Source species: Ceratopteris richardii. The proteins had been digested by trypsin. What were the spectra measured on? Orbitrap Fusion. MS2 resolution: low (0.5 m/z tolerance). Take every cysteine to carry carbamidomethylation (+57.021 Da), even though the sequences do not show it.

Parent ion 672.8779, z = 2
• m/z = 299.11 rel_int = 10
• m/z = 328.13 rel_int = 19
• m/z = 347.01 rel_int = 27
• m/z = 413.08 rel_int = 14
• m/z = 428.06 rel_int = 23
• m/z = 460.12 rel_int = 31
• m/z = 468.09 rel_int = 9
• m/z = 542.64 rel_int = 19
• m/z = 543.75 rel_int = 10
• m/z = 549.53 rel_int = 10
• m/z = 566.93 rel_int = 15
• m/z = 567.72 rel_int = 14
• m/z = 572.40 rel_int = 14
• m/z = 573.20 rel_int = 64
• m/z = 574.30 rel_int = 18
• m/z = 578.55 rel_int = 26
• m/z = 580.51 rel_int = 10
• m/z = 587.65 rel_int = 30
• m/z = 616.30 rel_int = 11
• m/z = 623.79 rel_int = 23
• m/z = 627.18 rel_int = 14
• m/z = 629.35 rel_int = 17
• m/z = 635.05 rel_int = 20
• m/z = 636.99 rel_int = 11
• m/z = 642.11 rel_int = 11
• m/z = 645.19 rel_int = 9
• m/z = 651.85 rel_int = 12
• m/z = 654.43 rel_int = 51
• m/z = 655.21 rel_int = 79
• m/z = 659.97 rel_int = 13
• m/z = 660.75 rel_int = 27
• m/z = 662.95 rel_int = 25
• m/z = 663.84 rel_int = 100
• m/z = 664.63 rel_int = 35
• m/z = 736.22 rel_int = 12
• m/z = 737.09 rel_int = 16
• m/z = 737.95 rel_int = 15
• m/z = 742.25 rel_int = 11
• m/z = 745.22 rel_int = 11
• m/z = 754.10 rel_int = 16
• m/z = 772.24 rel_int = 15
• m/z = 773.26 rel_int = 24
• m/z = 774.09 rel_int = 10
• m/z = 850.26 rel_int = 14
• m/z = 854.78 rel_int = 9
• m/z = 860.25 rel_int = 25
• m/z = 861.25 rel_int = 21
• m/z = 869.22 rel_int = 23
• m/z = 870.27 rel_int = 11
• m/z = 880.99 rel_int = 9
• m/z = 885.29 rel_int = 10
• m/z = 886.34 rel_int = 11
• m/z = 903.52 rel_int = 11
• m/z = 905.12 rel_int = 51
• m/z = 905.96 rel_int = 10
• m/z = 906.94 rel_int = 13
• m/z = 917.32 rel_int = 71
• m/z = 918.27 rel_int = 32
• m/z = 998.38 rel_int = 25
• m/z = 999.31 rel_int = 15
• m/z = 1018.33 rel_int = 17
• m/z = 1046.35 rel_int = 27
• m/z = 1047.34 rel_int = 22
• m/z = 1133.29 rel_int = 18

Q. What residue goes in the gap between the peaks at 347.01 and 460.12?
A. Gap 113.11: leucine or isoleucine (L/I), residue mass 113.08.

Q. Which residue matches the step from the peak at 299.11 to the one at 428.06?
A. Gap: 128.95 | Match: glutamate (E) | Residue mass: 129.04

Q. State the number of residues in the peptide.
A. Residue count: 13.

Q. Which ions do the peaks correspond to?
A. 663.84 (precursor-18(2+)), 655.21 (b7-18 or y6-17), 917.32 (y9), 573.20 (y5), 918.27 (y9 isotope), 460.12 (y4), 587.65 (y11(2+)), 1046.35 (y10), 347.01 (y3), 860.25 (y8), 998.38 (b10), 773.26 (y7), 428.06 (b4), 1047.34 (y10 isotope), 574.30 (y5 isotope), 754.10 (b8-18), 999.31 (b10 isotope), 772.24 (b8), 616.30 (y12(2+)), 774.09 (y7 isotope), 885.29 (b9), 299.11 (b3), 468.09 (b5-17)

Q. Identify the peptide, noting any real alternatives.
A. LGQEGSTVILTAR
Assignment confidence: firm
Competing matches: n/a